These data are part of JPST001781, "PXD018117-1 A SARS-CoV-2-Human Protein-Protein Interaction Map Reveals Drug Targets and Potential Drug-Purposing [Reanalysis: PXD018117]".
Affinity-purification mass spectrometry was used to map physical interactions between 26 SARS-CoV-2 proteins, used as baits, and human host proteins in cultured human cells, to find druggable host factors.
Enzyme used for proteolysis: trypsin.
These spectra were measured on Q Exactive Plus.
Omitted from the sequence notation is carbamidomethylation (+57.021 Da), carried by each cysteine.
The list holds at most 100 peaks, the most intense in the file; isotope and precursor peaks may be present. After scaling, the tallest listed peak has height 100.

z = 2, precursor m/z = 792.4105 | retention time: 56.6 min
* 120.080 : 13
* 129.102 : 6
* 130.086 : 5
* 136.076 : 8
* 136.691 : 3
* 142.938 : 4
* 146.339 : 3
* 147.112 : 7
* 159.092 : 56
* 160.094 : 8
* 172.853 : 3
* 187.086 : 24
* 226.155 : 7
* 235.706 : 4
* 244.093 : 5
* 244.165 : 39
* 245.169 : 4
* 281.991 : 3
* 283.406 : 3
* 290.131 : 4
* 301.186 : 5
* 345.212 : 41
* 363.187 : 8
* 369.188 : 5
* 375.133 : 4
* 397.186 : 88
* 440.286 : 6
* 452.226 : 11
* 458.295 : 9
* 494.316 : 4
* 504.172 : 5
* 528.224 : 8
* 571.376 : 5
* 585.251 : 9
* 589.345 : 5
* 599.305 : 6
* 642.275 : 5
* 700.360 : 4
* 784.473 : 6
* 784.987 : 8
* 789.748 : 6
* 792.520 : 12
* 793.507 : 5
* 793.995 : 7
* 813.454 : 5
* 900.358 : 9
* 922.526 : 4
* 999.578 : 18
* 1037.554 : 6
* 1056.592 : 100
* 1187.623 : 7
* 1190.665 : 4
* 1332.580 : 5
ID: [-17.0265]-QVWMGGEELILTPK
Match confidence: 99%
Modifications: cyclisation to pyroglutamate on the N-terminus; Chemical formula: C73H114N16O21S; Error: -0.0 ppm; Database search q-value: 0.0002; Precursor neutral mass: 1582.806 Da
Annotation:
ion	m/z
y(1)	147.11
y(2)	244.17
y(3)	345.21
y(4)	458.30
y(5)	571.38
y(9)	999.58
y(10)	1056.59
y(11)	1187.62
b(3)	397.19
b(4)	528.22
b(5)	585.25
b(6)	642.28
b(8)	900.36
y(1)-H2O	129.10
y(1)-NH3	130.09
y(2)-H2O	226.16
y(4)-H2O	440.29
a(3)	369.19
internal GGE	244.09
internal MGGE	375.13
imm W	159.09
imm W M+1	160.09
y(2) M+1	245.17